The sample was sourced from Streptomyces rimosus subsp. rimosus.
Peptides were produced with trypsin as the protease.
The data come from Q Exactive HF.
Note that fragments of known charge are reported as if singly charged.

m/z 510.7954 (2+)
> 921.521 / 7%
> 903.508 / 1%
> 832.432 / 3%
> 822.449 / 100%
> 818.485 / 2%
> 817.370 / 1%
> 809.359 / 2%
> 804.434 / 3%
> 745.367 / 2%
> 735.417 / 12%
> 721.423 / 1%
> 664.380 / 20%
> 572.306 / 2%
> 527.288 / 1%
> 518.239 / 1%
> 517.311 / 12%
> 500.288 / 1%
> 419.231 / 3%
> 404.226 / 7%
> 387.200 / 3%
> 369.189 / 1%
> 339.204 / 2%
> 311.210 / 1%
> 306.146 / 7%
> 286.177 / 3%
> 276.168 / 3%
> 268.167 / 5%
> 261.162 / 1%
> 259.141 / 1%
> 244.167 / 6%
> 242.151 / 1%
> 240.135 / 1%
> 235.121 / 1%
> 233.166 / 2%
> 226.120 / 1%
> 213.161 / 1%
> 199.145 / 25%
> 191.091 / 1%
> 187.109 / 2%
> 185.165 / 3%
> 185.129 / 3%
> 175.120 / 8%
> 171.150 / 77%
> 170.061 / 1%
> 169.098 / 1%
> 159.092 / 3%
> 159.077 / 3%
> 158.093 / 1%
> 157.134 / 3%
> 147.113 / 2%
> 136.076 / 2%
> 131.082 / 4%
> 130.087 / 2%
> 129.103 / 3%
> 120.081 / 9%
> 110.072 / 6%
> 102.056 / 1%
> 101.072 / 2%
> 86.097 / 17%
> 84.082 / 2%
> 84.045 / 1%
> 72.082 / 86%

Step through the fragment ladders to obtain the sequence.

Precursor (2+) at m/z 510.7954: neutral mass 1019.576 Da.

y series, read from the C-terminus, beginning at water plus a proton (19.018):
y1 175.120: +156.102 = R
y2 276.168: +101.048 = T
y3 404.226: +128.058 = Q
y4 517.311: +113.085 = L/I
y5 664.380: +147.069 = F
y6 735.417: +71.037 = A
y7 822.449: +87.032 = S
y8 921.521: +99.072 = V
Step from the final y ion to the whole peptide (MH+): 99.06 = V

From a start of one proton (1.007), the b ions read from the N-terminal end:
b2 199.145: +198.138 = a mass that would fit V + V
b3 286.177: +87.032 = S

The assignment is VVSAFLQTR, and calculation gives its mass as 1019.576 Da. The ladders do not distinguish L from I.

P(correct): 99%
Peak identities:
72.082,immonium V
84.045,immonium Q-NH3
86.097,immonium L/I
101.072,immonium Q
120.081,immonium F
131.082,int. SA-CO
158.093,y1-NH3
159.077,int. SA
169.098,int. VS-H2O
171.150,a2
175.120,y1
187.109,int. VS
199.145,b2
233.166,int. FL-CO
242.151,int. LQ
259.141,y2-NH3
261.162,int. FL
268.167,b3-H2O
276.168,y2
286.177,b3
306.146,int. SAF
339.204,b4-H2O
387.200,y3-NH3
404.226,y3
419.231,int. SAFL
500.288,y4-NH3
517.311,y4
664.380,y5
735.417,y6
804.434,y7-H2O
822.449,y7
903.508,y8-H2O
921.521,y8